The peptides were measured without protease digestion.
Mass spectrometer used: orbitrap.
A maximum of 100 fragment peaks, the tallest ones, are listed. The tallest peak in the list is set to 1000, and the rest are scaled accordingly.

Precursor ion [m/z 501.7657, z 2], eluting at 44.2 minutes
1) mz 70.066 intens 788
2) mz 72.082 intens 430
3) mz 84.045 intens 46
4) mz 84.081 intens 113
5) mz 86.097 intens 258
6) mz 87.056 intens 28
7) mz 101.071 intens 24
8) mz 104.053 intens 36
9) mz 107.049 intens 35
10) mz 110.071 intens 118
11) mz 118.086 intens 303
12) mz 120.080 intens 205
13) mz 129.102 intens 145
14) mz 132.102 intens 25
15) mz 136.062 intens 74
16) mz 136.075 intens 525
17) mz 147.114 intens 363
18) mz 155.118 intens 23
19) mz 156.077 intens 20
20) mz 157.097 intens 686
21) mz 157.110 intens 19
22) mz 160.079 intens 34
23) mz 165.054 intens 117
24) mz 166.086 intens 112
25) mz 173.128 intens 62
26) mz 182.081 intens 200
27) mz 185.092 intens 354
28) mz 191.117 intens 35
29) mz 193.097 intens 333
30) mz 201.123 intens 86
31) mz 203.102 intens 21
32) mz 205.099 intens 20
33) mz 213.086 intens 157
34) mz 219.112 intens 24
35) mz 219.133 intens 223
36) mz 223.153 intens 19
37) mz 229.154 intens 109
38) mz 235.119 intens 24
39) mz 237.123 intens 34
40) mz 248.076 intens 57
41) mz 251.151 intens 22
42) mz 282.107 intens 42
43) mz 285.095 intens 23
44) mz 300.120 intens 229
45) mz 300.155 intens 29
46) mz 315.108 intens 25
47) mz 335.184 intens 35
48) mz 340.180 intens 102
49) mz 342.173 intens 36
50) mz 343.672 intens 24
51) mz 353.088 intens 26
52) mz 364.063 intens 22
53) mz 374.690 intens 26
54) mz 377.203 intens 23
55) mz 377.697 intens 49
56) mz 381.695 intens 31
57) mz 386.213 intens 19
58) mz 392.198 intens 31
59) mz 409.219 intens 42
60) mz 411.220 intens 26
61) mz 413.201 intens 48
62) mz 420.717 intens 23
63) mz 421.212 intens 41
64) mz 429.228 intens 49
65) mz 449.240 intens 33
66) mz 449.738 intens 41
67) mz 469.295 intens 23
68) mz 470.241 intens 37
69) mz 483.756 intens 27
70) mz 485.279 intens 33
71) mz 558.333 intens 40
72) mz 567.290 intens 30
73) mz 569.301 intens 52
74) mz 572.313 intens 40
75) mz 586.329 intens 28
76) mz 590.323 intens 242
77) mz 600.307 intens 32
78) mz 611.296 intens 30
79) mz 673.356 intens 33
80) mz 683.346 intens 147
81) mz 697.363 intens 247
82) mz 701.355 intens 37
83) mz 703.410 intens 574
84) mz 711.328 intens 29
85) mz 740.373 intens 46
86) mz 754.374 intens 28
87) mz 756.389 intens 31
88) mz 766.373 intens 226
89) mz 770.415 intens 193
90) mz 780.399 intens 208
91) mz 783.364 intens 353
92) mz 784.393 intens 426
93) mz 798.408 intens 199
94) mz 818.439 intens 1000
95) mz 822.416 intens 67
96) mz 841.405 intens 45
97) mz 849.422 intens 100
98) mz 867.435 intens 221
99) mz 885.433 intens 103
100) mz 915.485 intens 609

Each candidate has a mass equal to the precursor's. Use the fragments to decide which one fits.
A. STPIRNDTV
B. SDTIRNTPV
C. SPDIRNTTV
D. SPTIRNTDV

Final answer: C, SPDIRNTTV. Matched b and y ions by option: 6 for A, 4 for B, 14 for C and 7 for D.

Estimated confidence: confident, 99%
Fragment matches: 118.086 (y1); 219.133 (y2); 590.323 (y5); 703.410 (y6); 818.439 (y7); 915.485 (y8); 185.092 (b2); 300.120 (b3); 413.201 (b4); 569.301 (b5); 683.346 (b6); 342.173 (b6²⁺); 784.393 (b7); 885.433 (b8); 201.123 (y2-H2O); 572.313 (y5-H2O); 449.240 (y8-H2O²⁺); 449.738 (y8-NH3²⁺); 282.107 (b3-H2O); 766.373 (b7-H2O); 867.435 (b8-H2O); 157.097 (a2); 203.102 (internal TT); 213.086 (internal PD); 485.279 (internal IRNT); 697.363 (internal PDIRNT); 70.066 (Imm-P); 72.082 (Imm-V); 86.097 (Imm-L/I); 87.056 (Imm-N)